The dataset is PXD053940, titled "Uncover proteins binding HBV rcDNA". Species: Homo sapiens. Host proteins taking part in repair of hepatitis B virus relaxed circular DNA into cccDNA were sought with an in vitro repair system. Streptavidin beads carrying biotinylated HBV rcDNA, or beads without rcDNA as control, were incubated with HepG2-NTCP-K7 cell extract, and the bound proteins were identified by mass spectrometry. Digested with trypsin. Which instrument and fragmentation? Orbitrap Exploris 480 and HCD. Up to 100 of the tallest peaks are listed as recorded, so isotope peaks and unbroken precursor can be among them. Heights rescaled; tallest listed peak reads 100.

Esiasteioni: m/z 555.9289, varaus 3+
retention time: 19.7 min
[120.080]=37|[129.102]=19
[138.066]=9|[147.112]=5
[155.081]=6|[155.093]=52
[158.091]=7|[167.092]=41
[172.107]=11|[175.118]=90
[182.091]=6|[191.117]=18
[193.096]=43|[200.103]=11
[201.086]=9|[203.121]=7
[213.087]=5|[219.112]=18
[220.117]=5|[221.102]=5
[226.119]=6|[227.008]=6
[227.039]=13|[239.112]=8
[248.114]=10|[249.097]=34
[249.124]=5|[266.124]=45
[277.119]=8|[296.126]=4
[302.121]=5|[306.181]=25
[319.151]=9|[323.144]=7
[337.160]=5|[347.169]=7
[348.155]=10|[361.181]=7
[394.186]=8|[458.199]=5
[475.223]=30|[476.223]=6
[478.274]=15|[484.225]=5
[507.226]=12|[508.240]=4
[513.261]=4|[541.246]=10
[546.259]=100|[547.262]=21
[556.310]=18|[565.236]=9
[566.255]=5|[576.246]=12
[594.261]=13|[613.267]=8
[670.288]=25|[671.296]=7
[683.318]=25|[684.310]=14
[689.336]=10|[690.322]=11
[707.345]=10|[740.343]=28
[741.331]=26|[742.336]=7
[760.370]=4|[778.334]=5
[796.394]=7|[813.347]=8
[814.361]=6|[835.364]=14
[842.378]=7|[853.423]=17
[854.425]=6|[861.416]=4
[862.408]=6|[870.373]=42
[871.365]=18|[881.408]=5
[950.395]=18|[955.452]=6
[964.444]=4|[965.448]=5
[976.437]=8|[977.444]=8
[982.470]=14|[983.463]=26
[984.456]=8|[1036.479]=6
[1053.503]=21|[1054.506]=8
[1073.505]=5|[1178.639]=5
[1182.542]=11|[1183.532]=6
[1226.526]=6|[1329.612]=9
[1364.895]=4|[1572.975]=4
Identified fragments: y1 +R = 175.118 | y3 +AD = 361.181 | y4 +N = 475.223 | y5 +A = 546.259 | y6 +H = 683.318 | y7 +L = 796.394 | y8 +E[Carbamidomethyl] = 982.470 | y9 +A = 1053.503 | y10 +E = 1182.542 | y11 +F = 1329.612 | b2 +HQ = 266.124 | b3 +A = 337.160 | b4 +F = 484.225 | b5 +E = 613.267 | b6 +A = 684.310 | b7 +E[Carbamidomethyl] = 870.373 | b8 +L = 983.463 | y1-NH3 = 158.091 | y4-NH3 = 458.199 | y8-H2O = 964.444 | y9-NH3 = 1036.479 | b2-H2O = 248.114 | b2-NH3 = 249.097 | b3-H2O = 319.151 | b8-H2O = 965.448 | a7 = 842.378 | a8 = 955.452 | QA-CO internal = 172.107 | AF-CO internal = 191.117 | QA internal = 200.103 | EA internal = 201.086 | AF internal = 219.112 | FE-CO internal = 249.124 | FE internal = 277.119 | HAN internal = 323.144 | QAF internal = 347.169 | AFE internal = 348.155 | imm(F) = 120.080 | AF internal iso1 = 220.117 | y4 iso1 = 476.223 | y5 iso1 = 547.262 | y9 iso1 = 1054.506
Sequence: HQAFEAE[Carbamidomethyl]LHANADR, 0.50 or HQAFEAELH[Carbamidomethyl]ANADR, 0.20 or none of these, 0.30